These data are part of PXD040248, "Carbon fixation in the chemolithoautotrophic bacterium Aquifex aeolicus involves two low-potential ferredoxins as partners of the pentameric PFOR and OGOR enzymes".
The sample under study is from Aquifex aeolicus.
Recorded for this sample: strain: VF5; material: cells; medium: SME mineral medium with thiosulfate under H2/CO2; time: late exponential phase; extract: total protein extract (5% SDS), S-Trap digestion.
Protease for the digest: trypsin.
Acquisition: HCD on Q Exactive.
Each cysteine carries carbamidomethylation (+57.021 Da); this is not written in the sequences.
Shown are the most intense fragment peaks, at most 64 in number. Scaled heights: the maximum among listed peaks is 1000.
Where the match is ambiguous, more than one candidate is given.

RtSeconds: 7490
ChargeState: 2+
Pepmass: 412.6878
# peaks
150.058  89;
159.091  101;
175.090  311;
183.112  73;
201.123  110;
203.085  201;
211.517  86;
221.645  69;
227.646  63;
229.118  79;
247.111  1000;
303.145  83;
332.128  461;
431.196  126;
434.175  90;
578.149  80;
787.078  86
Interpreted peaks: y1 at 150.058, y2 at 247.111, b2 at 203.085, b3 at 332.128, b4 at 431.196, a2 at 175.090, internal-EV-CO at 201.123, internal-EV at 229.118
Candidates: {"AMEVFPM": "98%"}
Elemental formula: C37H57N7O10S2
Monoisotopic mass: 823.3608 Da
Error: +0.3 ppm
Explained intensity: 77%
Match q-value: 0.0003
Source protein: Ferredoxin oxidoreductase alpha subunit (forA1, O67254)
Position in protein: 116-122
Measured neutral mass: 823.361 Da